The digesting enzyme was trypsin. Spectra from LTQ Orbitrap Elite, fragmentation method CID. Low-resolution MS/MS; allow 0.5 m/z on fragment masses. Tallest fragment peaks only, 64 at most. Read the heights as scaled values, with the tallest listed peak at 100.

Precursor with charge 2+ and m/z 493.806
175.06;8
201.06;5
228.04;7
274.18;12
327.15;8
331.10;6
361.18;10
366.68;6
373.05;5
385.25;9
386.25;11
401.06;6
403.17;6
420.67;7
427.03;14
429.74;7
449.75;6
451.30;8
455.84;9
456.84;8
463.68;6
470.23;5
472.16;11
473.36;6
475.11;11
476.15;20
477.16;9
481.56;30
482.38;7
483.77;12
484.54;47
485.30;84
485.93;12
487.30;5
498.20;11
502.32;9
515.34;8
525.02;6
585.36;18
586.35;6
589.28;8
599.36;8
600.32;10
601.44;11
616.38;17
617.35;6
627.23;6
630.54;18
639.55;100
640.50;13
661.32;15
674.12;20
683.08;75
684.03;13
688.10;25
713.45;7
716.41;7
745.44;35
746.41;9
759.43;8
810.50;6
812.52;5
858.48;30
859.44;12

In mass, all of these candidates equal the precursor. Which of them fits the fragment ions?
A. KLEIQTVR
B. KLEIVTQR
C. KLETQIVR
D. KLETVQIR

Option C: KLETQIVR.

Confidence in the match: 99%
Fragment assignments: 175.06 y(1)+, 274.18 y(2)+, 429.74 y(7)++, 472.16 b(4)+, 484.54 precursor-H2O++, 515.34 y(4)+, 599.36 y(5)-NH3+, 600.32 b(5)+, 616.38 y(5)+, 617.35 y(5)+ isotope, 713.45 b(6)+, 745.44 y(6)+, 746.41 y(6)+ isotope, 812.52 b(7)+, 858.48 y(7)+, 859.44 y(7)+ isotope